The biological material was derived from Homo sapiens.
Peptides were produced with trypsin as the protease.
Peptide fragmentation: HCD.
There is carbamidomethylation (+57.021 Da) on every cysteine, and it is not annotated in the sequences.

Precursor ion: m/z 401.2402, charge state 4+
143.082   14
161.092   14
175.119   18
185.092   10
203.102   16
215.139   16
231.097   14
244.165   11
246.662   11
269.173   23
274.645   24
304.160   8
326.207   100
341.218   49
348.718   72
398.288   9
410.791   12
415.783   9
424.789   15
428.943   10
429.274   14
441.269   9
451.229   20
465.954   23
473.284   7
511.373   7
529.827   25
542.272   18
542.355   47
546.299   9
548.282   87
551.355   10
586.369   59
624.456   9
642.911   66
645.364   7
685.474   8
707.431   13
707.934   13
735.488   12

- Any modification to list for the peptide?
  Reportable modification: yes; deamidation on Q12.

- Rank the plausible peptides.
  STELLIRKLPFQ[+0.9840]R [very strong]

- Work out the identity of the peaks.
  a2	161.092
y1	175.119
y4 2+	274.645
y2	304.160
int(IRK)	398.288
y10 3+	428.943
y10 3+ isotope	429.274
y3	451.229
y7 2+	473.284
int(LIRK)	511.373
y8 2+	529.827
y4	548.282
y9 2+	586.369
y10 2+	642.911
y11 2+	707.431
y11 2+ isotope	707.934

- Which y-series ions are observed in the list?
  y1, y2, y3, y4, y7, y8, y9, y10 and y11.